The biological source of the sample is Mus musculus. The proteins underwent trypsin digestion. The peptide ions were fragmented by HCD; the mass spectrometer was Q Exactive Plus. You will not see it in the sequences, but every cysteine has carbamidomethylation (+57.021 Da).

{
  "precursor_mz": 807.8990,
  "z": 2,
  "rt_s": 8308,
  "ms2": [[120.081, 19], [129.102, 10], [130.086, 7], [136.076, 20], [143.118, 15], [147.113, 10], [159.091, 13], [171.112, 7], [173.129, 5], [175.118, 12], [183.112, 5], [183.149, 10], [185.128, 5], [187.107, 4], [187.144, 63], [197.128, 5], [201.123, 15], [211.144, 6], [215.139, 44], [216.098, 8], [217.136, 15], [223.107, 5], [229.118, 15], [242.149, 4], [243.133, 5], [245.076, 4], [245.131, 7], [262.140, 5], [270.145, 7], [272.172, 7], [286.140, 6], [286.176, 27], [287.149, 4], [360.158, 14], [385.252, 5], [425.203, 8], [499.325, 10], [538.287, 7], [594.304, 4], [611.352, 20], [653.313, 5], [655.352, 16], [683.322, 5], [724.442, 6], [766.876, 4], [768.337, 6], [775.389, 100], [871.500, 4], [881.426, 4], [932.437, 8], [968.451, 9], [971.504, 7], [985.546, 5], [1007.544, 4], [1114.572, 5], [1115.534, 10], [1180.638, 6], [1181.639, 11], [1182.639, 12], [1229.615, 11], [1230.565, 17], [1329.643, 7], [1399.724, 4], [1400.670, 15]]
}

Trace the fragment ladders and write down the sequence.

Precursor at m/z 807.8990 and 2+, hence neutral mass 1613.783 Da.

y ladder, read from the C-terminal end, beginning with water plus a proton (19.018):
y1 147.113: +128.095 = K
y2 262.140: +115.027 = D
y3 425.203: +163.063 = Y
y4 538.287: +113.084 = L/I
y5 653.313: +115.026 = D
y6 768.337: +115.024 = D
y7 881.426: +113.089 = L/I
y8 968.451: +87.025 = S
y9 1115.534: +147.083 = F
y10 1230.565: +115.031 = D
y12 1400.670: +170.105 = a gap (could be A + V, or G + L/I, in either order)
Last y ion to MH+: 214.12 = a gap (could be L/I + T, in either order)

b fragments, read from the N-terminus, starting with one proton (1.007):
b2 215.139: +214.132 = a gap (could be L/I + T, in either order)
b3 286.176: +71.037 = A

b 286.176 plus y 1230.565 differs from the neutral mass plus two protons by 99.06 = V

These singly charged ions give only part of the sequence: <gap 214.132>AVDFSLDDLYDK. L stands for leucine or isoleucine, which have the same mass.

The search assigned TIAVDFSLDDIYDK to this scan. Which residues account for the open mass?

214.132 = TI (calculated 214.132)
Peptide mass: 1613.782 Da (calculated).

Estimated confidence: 99%
Ion assignments: 120.081 -> imm F, 129.102 -> y1-H2O, 130.086 -> y1-NH3, 136.076 -> imm Y, 147.113 -> y1, 187.144 -> a2, 197.128 -> b2-H2O, 215.139 -> b2, 262.140 -> y2, 286.140 -> internal AVD, 286.176 -> b3, 425.203 -> y3, 538.287 -> y4, 653.313 -> y5, 768.337 -> y6, 881.426 -> y7, 968.451 -> y8, 1115.534 -> y9, 1230.565 -> y10, 1400.670 -> y12